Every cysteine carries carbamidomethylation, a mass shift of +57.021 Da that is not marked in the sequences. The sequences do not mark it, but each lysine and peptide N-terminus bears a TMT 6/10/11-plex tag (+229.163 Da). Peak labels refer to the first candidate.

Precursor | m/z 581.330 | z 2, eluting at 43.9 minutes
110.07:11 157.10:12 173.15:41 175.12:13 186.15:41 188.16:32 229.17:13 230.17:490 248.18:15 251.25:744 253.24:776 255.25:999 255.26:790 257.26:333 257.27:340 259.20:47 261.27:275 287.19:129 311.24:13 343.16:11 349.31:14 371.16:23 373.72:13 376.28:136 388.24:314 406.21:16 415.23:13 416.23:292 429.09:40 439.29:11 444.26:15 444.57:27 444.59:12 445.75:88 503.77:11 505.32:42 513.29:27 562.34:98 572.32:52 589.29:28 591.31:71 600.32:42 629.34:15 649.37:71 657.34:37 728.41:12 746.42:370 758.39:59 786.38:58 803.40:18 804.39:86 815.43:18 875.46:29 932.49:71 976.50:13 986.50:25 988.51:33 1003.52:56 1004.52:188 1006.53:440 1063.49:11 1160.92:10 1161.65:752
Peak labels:
376.28,y1
505.32,y2
562.34,y3
649.37,y4
746.42,y5
373.72,y5++
875.46,y6
287.19,b1
416.23,b2
513.29,b3
600.32,b4
657.34,b5
786.38,b6
728.41,y5-H2O
259.20,a1
388.24,a2
629.34,a5
758.39,a6
572.32,precursor-H2O++
1161.65,precursor
230.17,tag ion
Peptide: GEPSGEK
Confidence in the match: secure
Modified residues: only the fixed ones
Formula: C44[13C]8H86N10[15N]2O17
Backbone bonds with an ion: 6 of 6
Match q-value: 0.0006
Species: Cyprinodon variegatus
Order taken from the database: none

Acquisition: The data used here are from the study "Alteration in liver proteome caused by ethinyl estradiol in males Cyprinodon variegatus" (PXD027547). This one is from Cyprinodon variegatus. Sample conditions: run type: fraction series; material: liver; sex: male; TMT mix: 5 ethinyl estradiol 100 ng/L pools and 5 solvent control (DMSO) pools; time: 7 days exposure. For digestion, trypsin was used. Measurements were performed with LTQ Orbitrap Elite as the instrument.